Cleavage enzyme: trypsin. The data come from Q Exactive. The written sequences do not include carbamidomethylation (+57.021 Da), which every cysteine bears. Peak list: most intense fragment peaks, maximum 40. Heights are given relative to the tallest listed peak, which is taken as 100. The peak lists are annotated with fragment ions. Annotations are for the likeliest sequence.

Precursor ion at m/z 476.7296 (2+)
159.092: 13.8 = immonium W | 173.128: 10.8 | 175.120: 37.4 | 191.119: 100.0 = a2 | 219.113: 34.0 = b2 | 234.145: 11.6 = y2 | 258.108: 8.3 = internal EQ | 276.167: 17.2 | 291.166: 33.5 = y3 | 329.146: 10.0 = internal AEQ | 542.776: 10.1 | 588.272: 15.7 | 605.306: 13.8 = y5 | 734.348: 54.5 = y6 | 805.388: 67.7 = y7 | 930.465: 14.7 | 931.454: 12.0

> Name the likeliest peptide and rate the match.
  FAEQWGSK, probability 99%

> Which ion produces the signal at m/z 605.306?
Peak at m/z 605.306, assigned y5: the last 5 residues (QWGSK), charge 1+.

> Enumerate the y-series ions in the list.
y2, y3, y5, y6 and y7.